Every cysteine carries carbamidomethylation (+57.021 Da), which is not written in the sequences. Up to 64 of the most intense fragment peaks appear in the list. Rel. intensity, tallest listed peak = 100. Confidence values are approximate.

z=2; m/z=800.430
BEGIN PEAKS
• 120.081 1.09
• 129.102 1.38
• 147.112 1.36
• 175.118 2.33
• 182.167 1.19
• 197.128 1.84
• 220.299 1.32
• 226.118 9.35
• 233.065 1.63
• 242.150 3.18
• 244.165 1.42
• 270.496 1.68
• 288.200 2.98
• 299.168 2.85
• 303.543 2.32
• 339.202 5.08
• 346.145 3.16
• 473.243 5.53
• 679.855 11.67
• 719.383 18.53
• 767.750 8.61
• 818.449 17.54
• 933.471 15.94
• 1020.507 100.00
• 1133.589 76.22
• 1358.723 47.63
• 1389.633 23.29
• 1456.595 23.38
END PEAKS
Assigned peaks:
imm(F) 120.081
y1 175.118
internal PQ 226.118
b3 242.150
b4 339.202
y4 473.243
y12(2+) 679.855
y6 719.383
y7 818.449
y8 933.471
y9 1020.507
y10 1133.589
ID: AGLPQLSDVFVSNPR
Certainty: 0.99
Formula: C71H114N20O22
Theoretical neutral mass: 1598.8417 Da
Share of listed intensity explained: 68%

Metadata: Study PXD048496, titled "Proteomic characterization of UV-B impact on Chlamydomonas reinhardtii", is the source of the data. The sample was sourced from Chlamydomonas reinhardtii. The study examines how UV-B exposure changes the proteome of the green alga Chlamydomonas reinhardtii, with attention to photoprotection and light-harvesting complex proteins. Cells were exposed to UV-B or kept under a UV-B-blocking filter, both under dim white light, for 16 h, in three biological replicates each. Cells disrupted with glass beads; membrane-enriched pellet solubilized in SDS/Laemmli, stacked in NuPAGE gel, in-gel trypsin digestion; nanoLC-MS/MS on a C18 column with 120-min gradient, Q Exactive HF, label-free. Experimental condition: material: cells, membrane-enriched pellet; treatment: UV-B; time: 16 h; medium: High Salt Medium. For digestion, trypsin was used. Analysis was carried out on Q Exactive HF.